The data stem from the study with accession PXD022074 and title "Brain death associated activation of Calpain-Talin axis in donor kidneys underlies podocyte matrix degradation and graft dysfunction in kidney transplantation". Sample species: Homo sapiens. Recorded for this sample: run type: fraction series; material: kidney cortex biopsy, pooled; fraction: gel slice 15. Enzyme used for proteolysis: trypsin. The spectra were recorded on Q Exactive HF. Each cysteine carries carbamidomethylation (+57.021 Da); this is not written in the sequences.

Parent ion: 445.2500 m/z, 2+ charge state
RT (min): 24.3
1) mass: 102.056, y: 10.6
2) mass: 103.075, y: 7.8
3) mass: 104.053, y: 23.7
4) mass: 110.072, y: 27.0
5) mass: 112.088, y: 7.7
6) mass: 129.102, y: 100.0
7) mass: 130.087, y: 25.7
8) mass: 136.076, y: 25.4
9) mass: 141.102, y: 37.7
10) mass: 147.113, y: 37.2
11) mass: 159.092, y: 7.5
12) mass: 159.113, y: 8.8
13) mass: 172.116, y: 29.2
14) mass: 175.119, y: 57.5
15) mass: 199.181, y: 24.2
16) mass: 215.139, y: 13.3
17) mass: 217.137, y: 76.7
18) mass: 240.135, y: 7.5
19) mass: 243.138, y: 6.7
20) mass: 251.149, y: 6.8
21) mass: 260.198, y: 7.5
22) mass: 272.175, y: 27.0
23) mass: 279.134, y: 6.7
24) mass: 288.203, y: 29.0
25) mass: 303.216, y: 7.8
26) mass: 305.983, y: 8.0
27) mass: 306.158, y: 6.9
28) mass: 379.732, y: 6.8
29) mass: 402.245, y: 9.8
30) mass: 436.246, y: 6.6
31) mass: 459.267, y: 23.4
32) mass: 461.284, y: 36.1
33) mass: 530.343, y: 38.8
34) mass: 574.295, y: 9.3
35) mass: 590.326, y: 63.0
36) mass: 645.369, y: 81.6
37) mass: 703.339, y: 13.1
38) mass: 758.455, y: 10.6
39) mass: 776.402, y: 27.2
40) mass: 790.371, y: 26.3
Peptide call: MIDKNLR - near certain
Modifications: none | Formula: C37H68N12O11S | Explained intensity: 35% | Bonds covered: 6 of 6 | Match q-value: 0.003 | Species: Homo sapiens | Neutral mass: 888.485 Da
Matched peaks: 104.053 = imm(M), 112.088 = imm(R-NH3), 175.119 = y1, 217.137 = a2, 288.203 = y2, 379.732 = y6^2, 402.245 = y3, 436.246 = precursor-H2O^2, 530.343 = y4, 645.369 = y5, 758.455 = y6